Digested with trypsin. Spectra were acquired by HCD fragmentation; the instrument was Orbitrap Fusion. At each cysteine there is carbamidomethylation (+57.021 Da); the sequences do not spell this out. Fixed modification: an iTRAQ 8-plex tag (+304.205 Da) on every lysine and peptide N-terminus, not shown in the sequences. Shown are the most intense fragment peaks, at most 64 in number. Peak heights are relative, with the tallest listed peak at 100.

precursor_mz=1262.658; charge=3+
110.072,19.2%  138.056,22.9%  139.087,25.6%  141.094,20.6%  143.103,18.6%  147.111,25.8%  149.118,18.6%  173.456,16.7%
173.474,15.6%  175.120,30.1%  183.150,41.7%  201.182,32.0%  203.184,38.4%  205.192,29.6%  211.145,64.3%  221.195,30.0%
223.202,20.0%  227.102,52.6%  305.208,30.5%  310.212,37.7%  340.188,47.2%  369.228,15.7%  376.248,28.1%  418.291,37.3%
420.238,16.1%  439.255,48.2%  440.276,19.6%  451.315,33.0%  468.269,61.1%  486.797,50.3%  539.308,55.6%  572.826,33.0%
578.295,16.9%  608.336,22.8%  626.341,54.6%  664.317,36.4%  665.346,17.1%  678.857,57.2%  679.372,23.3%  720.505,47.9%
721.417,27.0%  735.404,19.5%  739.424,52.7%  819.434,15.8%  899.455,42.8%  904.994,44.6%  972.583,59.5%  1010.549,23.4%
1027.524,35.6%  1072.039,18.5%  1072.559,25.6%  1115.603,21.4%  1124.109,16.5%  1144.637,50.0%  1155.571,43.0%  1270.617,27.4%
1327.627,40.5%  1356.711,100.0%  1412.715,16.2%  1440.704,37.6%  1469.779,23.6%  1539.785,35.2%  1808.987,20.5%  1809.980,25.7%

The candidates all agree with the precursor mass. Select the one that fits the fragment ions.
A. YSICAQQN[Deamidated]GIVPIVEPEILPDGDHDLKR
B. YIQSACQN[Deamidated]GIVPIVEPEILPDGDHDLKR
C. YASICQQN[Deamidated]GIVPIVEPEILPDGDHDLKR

C = YASICQQN[Deamidated]GIVPIVEPEILPDGDHDLKR. The number of matched b and y ions is 21 for A, 20 for B and 24 for C.

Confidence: 0.95
Fragment matches:
1356.711  y9
211.145  int. PI
468.269  b1
972.583  y5
678.857  y9++
539.308  b2
626.341  b3
739.424  b4
227.102  int. EP
486.797  y5++
1144.637  y7
439.255  int. PIVE
720.505  y3
340.188  int. PEI
904.994  y13++
1155.571  b7
899.455  b5
183.150  int. PI-CO
1327.627  b9
310.212  int. IVP
1440.704  b10
1027.524  b6
1539.785  b11
572.826  y7++
175.120  y1
1270.617  b8
721.417  b4-H2O
1809.980  y13 M+1
1469.779  y10
1010.549  y15-NH3++
608.336  b3-H2O
1115.603  y17-NH3++
1808.987  y13
440.276  a1
735.404  y10++
110.072  immonium H
665.346  int. PIVEPE
1124.109  y17++
1412.715  a10